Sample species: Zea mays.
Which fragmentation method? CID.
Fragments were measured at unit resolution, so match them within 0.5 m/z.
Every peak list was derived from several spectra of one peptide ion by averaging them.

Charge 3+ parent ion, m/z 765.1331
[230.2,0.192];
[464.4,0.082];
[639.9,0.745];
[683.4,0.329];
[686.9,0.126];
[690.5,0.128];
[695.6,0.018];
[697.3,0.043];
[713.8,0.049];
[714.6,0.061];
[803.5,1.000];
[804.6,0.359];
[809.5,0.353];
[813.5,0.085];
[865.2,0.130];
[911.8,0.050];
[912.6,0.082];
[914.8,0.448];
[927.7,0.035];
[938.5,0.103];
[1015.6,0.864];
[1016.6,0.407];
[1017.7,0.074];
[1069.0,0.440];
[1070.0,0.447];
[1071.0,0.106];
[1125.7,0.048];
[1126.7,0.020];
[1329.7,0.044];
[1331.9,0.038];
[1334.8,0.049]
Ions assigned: 803.5 -> y5; 1015.6 -> y7; 639.9 -> b7++; 914.8 -> y12++; 1016.6 -> y7 13C; 804.6 -> y5 13C; 865.2 -> y11++; 690.5 -> y4; 686.9 -> y8++
Top hit: [+229.1629]-HVVQDLK[+229.1629]PDIQVSK[+229.1629] - probable, 90%
Formula: C95[13C]12H180N23[15N]3O28 | Intensity explained: 60% | Cleavages seen: 6 of 13